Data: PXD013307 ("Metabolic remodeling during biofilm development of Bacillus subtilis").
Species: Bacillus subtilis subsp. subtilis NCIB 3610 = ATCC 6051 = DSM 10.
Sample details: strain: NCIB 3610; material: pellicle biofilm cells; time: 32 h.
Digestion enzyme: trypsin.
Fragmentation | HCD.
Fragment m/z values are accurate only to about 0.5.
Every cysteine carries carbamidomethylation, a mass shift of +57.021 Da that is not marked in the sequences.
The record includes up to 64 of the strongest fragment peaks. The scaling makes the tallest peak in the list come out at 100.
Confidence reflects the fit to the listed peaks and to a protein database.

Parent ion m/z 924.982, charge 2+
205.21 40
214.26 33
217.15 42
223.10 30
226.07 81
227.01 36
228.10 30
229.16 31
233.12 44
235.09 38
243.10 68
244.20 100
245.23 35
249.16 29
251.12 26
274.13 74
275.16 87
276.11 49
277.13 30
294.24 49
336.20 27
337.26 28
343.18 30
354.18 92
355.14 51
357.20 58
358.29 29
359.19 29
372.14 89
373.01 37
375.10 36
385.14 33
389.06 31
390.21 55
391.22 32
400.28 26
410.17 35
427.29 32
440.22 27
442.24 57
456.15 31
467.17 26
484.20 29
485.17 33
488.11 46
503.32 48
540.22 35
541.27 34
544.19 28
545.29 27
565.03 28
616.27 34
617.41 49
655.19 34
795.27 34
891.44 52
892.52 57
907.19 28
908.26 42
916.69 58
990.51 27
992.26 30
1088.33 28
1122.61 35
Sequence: ENQLDQMVFQLIDKK 0.99
PTMs: none; Chemical formula: C81H133N21O26S; Calculated mass: 1847.9451 Da; Explained intensity: 24%; Cleavages seen: 9 of 14; From protein: Cytochrome c biogenesis protein ResB (resB, P35161); Protein positions: 344-358; Residues whose order the peaks leave open: E1-N2, D5-M7, F9-Q10
Fragment ions: 275.16 [y2 +KK] | 390.21 [y3 +D] | 503.32 [y4 +I] | 616.27 [y5 +L] | 891.44 [y7 +FQ] | 990.51 [y8 +V] | 244.20 [b2 +EN] | 372.14 [b3 +Q] | 485.17 [b4 +L] | 226.07 [b2-H2O] | 467.17 [b4-H2O]